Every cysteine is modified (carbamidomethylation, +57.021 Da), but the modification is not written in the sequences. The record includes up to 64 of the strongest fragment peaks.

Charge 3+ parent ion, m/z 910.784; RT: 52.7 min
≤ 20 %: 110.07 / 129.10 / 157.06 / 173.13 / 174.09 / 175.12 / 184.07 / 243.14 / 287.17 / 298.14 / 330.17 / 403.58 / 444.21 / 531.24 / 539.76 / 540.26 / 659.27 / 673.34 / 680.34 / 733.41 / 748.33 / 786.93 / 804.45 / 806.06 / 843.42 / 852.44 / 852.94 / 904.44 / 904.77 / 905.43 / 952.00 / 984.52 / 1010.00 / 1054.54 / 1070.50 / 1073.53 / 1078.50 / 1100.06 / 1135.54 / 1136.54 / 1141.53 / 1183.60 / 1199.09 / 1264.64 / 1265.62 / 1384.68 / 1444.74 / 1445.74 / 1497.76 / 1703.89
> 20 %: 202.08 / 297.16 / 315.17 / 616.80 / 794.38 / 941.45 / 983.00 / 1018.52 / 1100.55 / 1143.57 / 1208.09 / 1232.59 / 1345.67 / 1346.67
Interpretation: NSLESYAFNMKATVEDEKLQGKIN selected as M+1
Assignment confidence: probable
Mods: none; Theoretical neutral mass: 2728.3378 Da; Explained intensity: 46%; Backbone bonds with an ion: 9 of 23; Neutral mass: 2729.330 Da (M+1 peak)
Peak labels:
ion	m/z
a2+	174.09
b2-H2O+	184.07
b2+	202.08
int. LE	243.14
a3+	287.17
b3-H2O+	297.16
b3-NH3+	298.14
b3+	315.17
b4+	444.21
b5+	531.24
b7-NH3+	748.33
y14++	786.93
y22+++	843.42
y15++	852.44
y15++ isotope	852.94
precursor-H2O+++	904.44
precursor-NH3+++	904.77
y17++	983.00
y18-NH3++	1010.00
y18++	1018.52
y19++	1100.06
b20-NH3++	1141.53
y20++	1143.57
y21-H2O++	1199.09
y21++	1208.09
y22++	1264.64
y13+	1444.74
y13+ isotope	1445.74
y15+	1703.89

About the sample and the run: Species: Homo sapiens. Precursor fragmentation: HCD.